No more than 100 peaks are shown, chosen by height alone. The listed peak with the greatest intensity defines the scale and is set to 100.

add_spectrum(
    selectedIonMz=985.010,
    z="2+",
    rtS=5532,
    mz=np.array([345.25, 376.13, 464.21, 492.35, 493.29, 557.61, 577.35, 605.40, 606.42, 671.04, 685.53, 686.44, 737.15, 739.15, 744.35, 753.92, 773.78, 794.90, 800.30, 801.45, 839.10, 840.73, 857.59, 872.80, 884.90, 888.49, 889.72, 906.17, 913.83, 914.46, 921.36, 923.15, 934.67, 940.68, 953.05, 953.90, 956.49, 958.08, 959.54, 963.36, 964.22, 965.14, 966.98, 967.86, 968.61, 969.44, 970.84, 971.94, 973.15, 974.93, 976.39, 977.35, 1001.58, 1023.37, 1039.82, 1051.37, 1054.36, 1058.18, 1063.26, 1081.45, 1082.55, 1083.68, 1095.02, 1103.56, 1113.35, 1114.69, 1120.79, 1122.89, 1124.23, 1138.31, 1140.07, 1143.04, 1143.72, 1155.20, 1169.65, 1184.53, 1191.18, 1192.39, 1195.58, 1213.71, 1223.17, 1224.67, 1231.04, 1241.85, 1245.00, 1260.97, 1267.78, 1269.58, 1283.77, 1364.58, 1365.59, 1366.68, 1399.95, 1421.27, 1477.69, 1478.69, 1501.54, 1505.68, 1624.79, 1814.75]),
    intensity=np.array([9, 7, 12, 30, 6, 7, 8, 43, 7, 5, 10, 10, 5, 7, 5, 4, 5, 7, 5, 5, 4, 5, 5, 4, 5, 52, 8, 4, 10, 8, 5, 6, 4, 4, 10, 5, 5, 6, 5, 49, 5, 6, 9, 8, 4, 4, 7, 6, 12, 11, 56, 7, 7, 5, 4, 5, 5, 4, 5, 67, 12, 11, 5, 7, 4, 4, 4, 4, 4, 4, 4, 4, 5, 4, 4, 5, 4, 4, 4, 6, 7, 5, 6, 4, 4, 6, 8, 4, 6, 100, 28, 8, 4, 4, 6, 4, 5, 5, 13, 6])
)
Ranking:
1) (tmt)-DFLPADIQTQFAMSR, 99%
Mods: a TMT 6/10/11-plex tag on the N-terminus
Elemental formula: C85[13C]4H138N21[15N]O26S
Calculated mass: 1967.9978 Da
Explained intensity: 50%
Backbone bonds with an ion: 7 of 14
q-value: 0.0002
Neutral mass: 1968.005 Da
Order not fixed by the main ion series: A5-D6, Q8-F11, A12-R15
Peak annotations: y4 464.21; y9 1081.45; y11 +AD 1267.78; y12 +P 1364.58; y13 +L 1477.69; y14 +F 1624.79; b1 +(tmt)-D 345.25; b2 +F 492.35; b3 +L 605.40; b6 +PAD 888.49; b7 +I 1001.58; y3-NH3 376.13; b9-NH3 1213.71; a3 577.35; prec-H2O^2+ 976.39; b2 M+1 493.29; b3 M+1 606.42; y9 M+1 1082.55; y12 M+1 1365.59; y13 M+1 1478.69

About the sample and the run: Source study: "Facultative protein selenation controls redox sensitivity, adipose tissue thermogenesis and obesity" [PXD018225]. The sample was sourced from Mus musculus. The enzyme used for digestion was trypsin. Which instrument and fragmentation? LTQ Orbitrap Velos and CID. Expect fragment mass errors of up to 0.5 m/z.